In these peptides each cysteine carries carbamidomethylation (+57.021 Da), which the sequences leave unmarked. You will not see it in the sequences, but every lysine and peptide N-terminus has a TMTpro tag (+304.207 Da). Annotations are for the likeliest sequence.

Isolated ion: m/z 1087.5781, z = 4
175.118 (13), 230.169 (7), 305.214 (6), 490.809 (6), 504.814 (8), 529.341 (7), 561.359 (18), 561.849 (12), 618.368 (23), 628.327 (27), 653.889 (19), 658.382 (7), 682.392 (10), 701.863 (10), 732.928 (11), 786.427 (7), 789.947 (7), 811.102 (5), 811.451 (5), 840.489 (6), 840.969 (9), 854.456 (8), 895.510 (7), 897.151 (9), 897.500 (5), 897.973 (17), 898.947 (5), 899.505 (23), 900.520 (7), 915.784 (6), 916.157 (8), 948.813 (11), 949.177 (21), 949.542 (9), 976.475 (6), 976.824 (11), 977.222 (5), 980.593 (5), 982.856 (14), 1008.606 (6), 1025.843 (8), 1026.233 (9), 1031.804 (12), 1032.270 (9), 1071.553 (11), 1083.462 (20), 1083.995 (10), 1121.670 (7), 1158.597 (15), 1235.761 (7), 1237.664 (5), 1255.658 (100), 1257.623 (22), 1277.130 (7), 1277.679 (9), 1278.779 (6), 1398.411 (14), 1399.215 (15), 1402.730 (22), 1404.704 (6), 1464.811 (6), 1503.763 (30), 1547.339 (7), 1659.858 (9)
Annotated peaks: 175.12 [y1], 529.34 [y4], 658.38 [y5], 786.43 [y6], 1071.55 [y9], 1158.60 [y10], 1255.66 [y11], 628.33 [y11++], 1402.73 [y12], 701.86 [y12++], 1503.76 [y13], 1659.86 [y15], 895.51 [b5], 1008.61 [b6], 504.81 [b6++], 1121.67 [b7], 561.36 [b7++], 1235.76 [b8], 618.37 [b8++], 653.89 [b9++], 682.39 [b10++], 732.93 [b11++], 789.95 [b12++], 897.97 [b14++], 811.10 [b17+++], 1237.66 [y11-H2O], 1464.81 [b22-NH3++], 305.21 [tag ion]
Sequences that fit: {"RVYATILNAGTNTDGFKEQGVTFPSGDIQEQLIR": 0.99}
Molecular formula: C180[13C]14H310N48[15N]4O60
Monoisotopic mass: 4346.3156 Da
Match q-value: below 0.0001
Protein match: Fatty acid synthase (FASN, P49327)

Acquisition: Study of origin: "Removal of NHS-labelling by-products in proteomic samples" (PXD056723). The study's record names Homo sapiens and Bos taurus. Sample details: strain: Expi293; material: cell line tryptic peptides; treatment: Tris quench. Proteolytic enzyme: trypsin. MS/MS on Orbitrap Ascend, fragmentation by HCD.